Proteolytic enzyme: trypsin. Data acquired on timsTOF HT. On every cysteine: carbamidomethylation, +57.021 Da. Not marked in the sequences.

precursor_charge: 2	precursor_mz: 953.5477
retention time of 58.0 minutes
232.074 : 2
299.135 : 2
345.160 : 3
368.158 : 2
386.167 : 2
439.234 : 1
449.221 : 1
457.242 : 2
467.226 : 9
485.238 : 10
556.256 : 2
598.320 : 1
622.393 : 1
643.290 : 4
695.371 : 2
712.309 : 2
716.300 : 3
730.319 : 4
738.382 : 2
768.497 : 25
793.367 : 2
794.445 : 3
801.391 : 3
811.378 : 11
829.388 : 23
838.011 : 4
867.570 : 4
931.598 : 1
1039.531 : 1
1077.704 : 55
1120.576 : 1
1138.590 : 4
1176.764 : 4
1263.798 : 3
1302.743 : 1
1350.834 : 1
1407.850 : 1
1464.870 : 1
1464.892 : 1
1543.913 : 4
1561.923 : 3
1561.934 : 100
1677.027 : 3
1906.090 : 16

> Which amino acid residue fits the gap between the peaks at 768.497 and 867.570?
Spacing 99.073 -> valine (V), residue mass 99.068.

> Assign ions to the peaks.
768.497 is y7 | 867.570 is y8 | 1077.704 is y10 | 1176.764 is y11 | 1263.798 is y12 | 1350.834 is y13 | 1407.850 is y14 | 1464.870 is y15 | 1561.934 is y16 | 838.011 is y17^2+ | 232.074 is b2 | 345.160 is b3 | 556.256 is b6 | 643.290 is b7 | 730.319 is b8 | 829.388 is b9 | 1039.531 is b11 | 1138.590 is b12 | 1543.913 is y16-H2O | 712.309 is b8-H2O | 811.378 is b9-H2O | 1120.576 is b12-H2O | 801.391 is a9 | 1906.090 is p | 299.135 is int PGGS | 386.167 is int PGGSS | 485.238 is int PGGSSV | 622.393 is int PANLLL

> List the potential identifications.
{"ACIPGGSSVPIVPANLLLK": "very high"}

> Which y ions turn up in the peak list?
y7, y8, y10, y11, y12, y13, y14, y15, y16 and y17.

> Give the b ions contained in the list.
b2, b3, b6, b7, b8, b9, b11 and b12.

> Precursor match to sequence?
Theory gives m/z 953.5452; the error is then +2.7 ppm.